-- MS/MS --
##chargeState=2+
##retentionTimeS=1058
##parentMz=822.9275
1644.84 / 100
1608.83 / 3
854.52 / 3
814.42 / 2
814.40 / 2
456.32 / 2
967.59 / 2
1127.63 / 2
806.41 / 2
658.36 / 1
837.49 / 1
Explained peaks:
ion	m/z
y4	456.32
y7 +NQR	854.52
y8 +I	967.59
y9 +C[Carbamidomethyl]	1127.63
y11++ +ST	658.36
y7-NH3	837.49
prec-NH3++	814.42
prec	1644.84
Top candidate: SNQSTC[Carbamidomethyl]INQRPLVK
Confidence: 90%
Runners-up: -
Modifications: carbamidomethylation on C6 | Elemental formula: C67H117N23O23S | Calculated monoisotopic mass: 1643.8413 Da | Error: -0.5 ppm | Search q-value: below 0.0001 | Protein match: DNA-directed RNA polymerase subunit beta (rpoB, B8GZW7) | Location: 765-778 | Order not shown by the fragments: S1-Q3, S4-T5, N8-R10, P11-K14

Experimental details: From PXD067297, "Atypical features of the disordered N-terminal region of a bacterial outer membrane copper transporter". Material from Caulobacter vibrioides NA1000 was analysed. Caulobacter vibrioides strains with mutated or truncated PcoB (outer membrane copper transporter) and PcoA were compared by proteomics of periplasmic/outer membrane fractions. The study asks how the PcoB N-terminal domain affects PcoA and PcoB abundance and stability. Experimental condition: strain: NA1000; medium: PYE. Proteolysis: trypsin. Source instrument: timsTOF Pro.